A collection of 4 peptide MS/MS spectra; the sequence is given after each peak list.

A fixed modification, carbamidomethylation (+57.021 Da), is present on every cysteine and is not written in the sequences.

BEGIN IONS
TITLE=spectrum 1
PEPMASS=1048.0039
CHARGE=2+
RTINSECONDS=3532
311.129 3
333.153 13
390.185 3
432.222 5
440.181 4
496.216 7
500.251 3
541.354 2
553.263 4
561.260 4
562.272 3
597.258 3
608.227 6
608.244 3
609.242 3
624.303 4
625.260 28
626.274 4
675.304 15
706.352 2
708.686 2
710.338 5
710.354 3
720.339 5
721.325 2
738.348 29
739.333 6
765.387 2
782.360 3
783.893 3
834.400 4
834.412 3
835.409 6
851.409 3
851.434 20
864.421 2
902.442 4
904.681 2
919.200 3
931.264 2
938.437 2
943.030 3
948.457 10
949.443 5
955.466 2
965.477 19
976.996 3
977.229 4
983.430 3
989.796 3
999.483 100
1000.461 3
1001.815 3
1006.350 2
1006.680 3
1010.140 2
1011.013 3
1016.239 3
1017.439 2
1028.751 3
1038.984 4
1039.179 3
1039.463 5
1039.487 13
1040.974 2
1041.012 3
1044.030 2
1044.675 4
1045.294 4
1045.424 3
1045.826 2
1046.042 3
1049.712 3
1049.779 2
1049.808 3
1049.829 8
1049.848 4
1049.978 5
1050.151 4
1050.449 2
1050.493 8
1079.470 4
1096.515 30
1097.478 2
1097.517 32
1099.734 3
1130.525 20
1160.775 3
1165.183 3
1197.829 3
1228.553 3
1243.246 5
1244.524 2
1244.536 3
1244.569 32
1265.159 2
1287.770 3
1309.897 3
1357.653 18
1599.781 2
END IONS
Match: NAFYEILNMPNLNEEQR - 99%
Formula: C91H139N25O30S | From protein: Immunoglobulin G-binding protein A (spa, P38507) | Order not shown by the fragments: N1-A2, N11-L12, E15-R17
Peak assignments:
333.153	b3
432.222	y3
440.181	int(FYE)
496.216	b4
500.251	y8^2
553.263	int(FYEI)
561.260	y4
608.227	b5-NH3
625.260	b5
675.304	y5
710.354	a6
720.339	b6-H2O
721.325	b6-NH3
738.348	b6
834.400	b7-NH3
851.434	b7
902.442	y7
948.457	b8-NH3
955.466	y15^2
965.477	b8
999.483	y8
1038.984	precursor-H2O^2
1039.487	precursor-NH3^2
1079.470	b9-NH3
1096.515	b9
1097.517	b9 isotope
1130.525	y9
1244.569	y10
1357.653	y11
1599.781	y13

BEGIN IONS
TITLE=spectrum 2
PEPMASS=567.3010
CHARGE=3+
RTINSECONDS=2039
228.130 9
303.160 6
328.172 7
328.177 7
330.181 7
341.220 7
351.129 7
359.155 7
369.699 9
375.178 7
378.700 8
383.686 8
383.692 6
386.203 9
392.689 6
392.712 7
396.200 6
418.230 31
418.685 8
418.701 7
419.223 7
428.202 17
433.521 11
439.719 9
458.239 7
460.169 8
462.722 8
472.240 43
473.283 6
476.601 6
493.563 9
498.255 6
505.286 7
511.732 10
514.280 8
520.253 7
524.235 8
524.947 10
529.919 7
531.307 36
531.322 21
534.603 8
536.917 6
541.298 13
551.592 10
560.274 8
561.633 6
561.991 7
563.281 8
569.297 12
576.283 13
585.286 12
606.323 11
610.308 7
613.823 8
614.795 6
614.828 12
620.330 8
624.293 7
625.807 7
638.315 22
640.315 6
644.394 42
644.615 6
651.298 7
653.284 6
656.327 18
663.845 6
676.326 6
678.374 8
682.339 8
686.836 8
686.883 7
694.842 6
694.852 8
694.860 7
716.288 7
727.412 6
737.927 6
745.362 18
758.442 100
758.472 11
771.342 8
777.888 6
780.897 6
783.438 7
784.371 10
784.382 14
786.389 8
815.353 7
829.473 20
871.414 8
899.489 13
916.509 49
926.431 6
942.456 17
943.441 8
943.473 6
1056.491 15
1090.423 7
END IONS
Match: LKDDPSQSANLLAEAK - 99%
Formula: C72H122N20O27 | From protein: Immunoglobulin G-binding protein A (spa, P38507) | Order not shown by the fragments: L1-D4, A13-K16
Peak assignments:
341.220	int(NLL)
359.155	int(KDD)
383.692	b7-H2O^2
386.203	int(SANL)
392.689	b7^2
418.230	y4
462.722	b9-H2O^2
472.240	b4
514.280	y5-NH3
531.307	y5
541.298	a5
561.633	precursor-NH3^3
569.297	b5
576.283	b11-H2O^2
585.286	b11^2
606.323	y12-NH3^2
614.828	y12^2
638.315	b6-H2O
644.394	y6
656.327	b6
758.442	y7
784.382	b7
829.473	y8
871.414	b8
899.489	y9-NH3
916.509	y9
942.456	b9
1056.491	b10

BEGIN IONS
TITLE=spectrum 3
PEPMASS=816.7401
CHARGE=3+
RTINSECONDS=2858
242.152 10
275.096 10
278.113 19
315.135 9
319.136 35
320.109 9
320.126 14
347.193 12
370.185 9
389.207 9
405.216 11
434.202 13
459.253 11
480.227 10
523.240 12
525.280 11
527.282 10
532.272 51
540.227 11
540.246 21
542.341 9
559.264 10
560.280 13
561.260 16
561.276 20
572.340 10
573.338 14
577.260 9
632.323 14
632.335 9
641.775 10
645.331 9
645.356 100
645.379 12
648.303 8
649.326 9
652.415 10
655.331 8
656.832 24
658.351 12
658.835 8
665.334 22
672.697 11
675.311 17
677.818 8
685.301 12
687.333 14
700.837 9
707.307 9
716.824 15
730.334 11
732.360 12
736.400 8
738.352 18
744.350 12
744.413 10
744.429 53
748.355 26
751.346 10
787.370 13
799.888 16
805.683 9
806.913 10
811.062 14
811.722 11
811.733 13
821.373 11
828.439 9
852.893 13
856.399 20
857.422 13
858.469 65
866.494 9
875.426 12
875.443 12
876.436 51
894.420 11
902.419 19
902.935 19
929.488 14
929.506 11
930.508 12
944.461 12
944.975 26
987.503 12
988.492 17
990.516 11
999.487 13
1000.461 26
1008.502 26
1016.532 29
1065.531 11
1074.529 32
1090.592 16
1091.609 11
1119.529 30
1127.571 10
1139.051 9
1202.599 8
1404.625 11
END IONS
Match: N(+0.98)GFIQSLKDDPSQ(+0.98)SANVLGEAQK - 95%
Formula: C104H166N28O40 | From protein: Immunoglobulin G-binding protein A (spa, P38507) | Order not shown by the fragments: N1-F3, L7-D10, P11-Q13, G19-K23
Peak assignments:
320.126	b3
532.272	y5
560.280	b10^2
561.260	b5
645.356	y6
648.303	b6
656.832	y13-NH3^2
665.334	y13^2
716.824	b13^2
744.350	b7-NH3
744.429	y7
751.346	b14-H2O^2
811.062	precursor-NH3^3
852.893	b16^2
858.469	y8
902.419	b17^2
929.506	y9
930.508	y9 isotope
944.461	y18^2
999.487	y19-H2O^2
1008.502	y19^2
1016.532	y10
1119.529	b10
1127.571	y11-H2O

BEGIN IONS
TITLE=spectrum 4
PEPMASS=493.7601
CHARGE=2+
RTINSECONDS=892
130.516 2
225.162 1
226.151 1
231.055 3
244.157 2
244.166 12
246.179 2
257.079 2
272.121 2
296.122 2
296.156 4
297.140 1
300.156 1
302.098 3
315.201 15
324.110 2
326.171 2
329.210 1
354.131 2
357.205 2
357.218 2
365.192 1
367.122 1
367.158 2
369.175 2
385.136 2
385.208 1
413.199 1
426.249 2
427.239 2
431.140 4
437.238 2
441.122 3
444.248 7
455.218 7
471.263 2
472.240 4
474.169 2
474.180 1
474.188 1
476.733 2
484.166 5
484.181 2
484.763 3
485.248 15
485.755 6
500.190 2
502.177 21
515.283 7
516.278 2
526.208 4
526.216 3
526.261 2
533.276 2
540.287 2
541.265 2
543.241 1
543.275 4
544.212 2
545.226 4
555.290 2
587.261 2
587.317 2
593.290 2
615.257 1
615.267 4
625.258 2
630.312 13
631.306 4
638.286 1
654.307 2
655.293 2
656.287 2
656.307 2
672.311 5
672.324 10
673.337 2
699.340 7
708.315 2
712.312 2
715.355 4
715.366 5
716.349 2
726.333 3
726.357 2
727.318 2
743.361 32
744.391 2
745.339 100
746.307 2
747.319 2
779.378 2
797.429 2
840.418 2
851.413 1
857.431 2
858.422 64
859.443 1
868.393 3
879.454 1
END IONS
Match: KLN(+0.98)DAQ(+0.98)APK - 99%
Formula: C42H71N11O16 | From protein: Immunoglobulin G-binding protein A (spa, P38507) | Order not shown by the fragments: none
Peak assignments:
225.162	b2-NH3
244.166	y2
302.098	int(N(+0.98)DA)
315.201	y3
357.218	b3
369.175	int(AQ(+0.98)AP)
431.140	int(N(+0.98)DAQ(+0.98))
444.248	y4
455.218	b4-NH3
472.240	b4
484.763	precursor-H2O^2
485.248	precursor-NH3^2
515.283	y5
526.261	b5-NH3
543.275	b5
630.312	y6
654.307	b6-H2O
655.293	b6-NH3
672.324	b6
715.366	a7
726.333	b7-NH3
727.318	y7-H2O
743.361	b7
745.339	y7
840.418	b8
858.422	y8

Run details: The sample is from Candidatus Lokiarchaeum ossiferum. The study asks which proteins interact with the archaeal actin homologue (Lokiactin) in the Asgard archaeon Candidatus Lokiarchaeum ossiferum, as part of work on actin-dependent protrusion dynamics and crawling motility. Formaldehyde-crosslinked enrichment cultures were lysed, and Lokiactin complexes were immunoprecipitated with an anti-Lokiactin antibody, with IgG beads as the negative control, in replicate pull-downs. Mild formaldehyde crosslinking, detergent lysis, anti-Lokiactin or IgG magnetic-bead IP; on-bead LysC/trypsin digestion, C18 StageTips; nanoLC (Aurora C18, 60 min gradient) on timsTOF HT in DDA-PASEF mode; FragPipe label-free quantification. Sample conditions: material: formaldehyde-crosslinked cell lysate; treatment: IgG beads (control); extract: immunoprecipitation, on-bead digest. The digestion used trypsin. Instrument: timsTOF HT.